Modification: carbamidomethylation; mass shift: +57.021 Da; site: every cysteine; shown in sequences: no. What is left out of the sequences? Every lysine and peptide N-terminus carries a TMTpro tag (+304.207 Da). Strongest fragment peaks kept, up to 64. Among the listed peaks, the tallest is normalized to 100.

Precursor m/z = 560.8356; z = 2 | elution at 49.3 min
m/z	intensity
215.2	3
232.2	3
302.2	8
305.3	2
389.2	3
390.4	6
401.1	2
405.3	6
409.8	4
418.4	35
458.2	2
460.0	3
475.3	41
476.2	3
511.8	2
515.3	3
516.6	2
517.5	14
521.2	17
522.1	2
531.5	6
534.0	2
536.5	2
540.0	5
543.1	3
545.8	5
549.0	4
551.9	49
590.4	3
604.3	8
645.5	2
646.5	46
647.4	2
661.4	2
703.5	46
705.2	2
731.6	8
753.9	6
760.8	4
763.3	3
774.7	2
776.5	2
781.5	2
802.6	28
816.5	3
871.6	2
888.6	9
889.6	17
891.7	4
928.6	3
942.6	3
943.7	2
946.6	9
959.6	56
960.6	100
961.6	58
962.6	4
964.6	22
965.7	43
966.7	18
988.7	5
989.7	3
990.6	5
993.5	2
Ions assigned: y(2) at 232.2, y(5) at 475.3, y(6) at 604.3, y(7) at 703.5, b(2) at 517.5, b(3) at 646.5, b(5) at 802.6, b(6) at 889.6, b(7) at 946.6, y(2)-NH3 at 215.2, y(3)-NH3 at 302.2, b(6)-H2O at 871.6, b(7)-H2O at 928.6, a(1) at 390.4, y(4) or b(1) at 418.4, prec-H2O²⁺ at 551.9, y(5) iso1 at 476.2, b(3) iso1 at 647.4
Candidate: IVEGVSGR
Conf.: high, 99%
Competing matches: nothing close
Modified residues: only the fixed ones; Molecular formula: C42[13C]7H86N12[15N]2O15; Calculated monoisotopic mass: 1119.6573 Da; Error: -0.5 ppm; Share of listed intensity explained: 42%; Backbone bonds with an ion: 6 of 7; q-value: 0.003; Precursor neutral mass: 1119.657 Da

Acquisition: The origin of the sample is Streptomyces venezuelae. Conditions of this sample: strain: NRRL B-65442; material: mycelium from agar colonies; time: 5 days; mixed channels: wild type and mtrA deletion, each on MYM agar and R2YE agar; genome: NZ_CP018074.1. The proteins were cleaved with trypsin. Fragmentation: CID; instrument: Orbitrap Eclipse. Fragment tolerance: 0.5 m/z.